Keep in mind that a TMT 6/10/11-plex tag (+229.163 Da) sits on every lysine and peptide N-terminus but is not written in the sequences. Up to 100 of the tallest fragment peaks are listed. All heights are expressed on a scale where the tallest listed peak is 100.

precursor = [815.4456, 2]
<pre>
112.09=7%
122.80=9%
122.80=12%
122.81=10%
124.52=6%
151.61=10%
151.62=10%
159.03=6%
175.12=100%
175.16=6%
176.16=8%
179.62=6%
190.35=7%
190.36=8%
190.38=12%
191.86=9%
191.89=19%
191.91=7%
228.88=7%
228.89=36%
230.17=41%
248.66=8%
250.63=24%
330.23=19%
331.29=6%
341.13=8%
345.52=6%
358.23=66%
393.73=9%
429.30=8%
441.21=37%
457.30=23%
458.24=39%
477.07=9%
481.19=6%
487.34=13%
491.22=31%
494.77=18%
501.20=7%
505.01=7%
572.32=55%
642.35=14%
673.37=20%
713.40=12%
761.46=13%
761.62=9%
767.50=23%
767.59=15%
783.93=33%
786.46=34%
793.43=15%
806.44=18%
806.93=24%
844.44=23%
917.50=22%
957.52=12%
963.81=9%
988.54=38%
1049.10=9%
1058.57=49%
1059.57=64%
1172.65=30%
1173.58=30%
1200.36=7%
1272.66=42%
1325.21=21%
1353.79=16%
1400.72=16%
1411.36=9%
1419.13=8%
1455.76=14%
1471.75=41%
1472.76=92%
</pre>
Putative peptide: QVDTLMAALPADR
Reliability: 99%
PTMs: only the fixed ones | Formula: C67[13C]4H121N18[15N]O22S | Calculated mass: 1628.8759 Da | Precursor mass error: +0.5 ppm | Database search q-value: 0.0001 | From protein: PTS N-acetylglucosamine transporter subunit IIBC (E6L36_12740, A0A508YYP0) | Neutral mass: 1628.877 Da | Order not shown by the fragments: P10-D12
Assignments: y1 at 175.12, y4 at 458.24, y6 at 642.35, y7 at 713.40, y8 at 844.44, y9 at 957.52, y10 at 1058.57, y11 at 1173.58, y12 at 1272.66, b1 at 358.23, b2 at 457.30, b3 at 572.32, b4 at 673.37, b5 at 786.46, b6 at 917.50, b7 at 988.54, b8 at 1059.57, b9 at 1172.65, b12 at 1455.76, y4-NH3 at 441.21, a1 at 330.23, a2 at 429.30, parent-H2O++ at 806.44, parent-NH3++ at 806.93, immonium R-NH3 at 112.09, intact tag at 230.17

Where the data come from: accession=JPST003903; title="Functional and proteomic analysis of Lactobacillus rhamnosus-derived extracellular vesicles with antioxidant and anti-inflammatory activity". Species: Lacticaseibacillus rhamnosus. The study compares the proteomes of naturally secreted extracellular vesicles (EVs) and artificially generated cell-derived vesicles (CDVs) from a water kefir isolate of Lactobacillus rhamnosus. The vesicle types were also compared in antioxidant and anti-inflammatory cell assays. Six samples were TMT 6-plex labelled and pooled into one LC-MS/MS run. Recorded for this sample: strain: BS-Pro-8 (KCTC 15876BP); material: bacterial vesicles (extracellular vesicles and cell-derived vesicles, pooled); method: TMT 6-plex, nano-LC C18, Orbitrap Exploris 480; tmt channels: extracellular vesicles and cell-derived vesicles. Proteolysis was carried out with trypsin. The spectra were recorded with HCD fragmentation.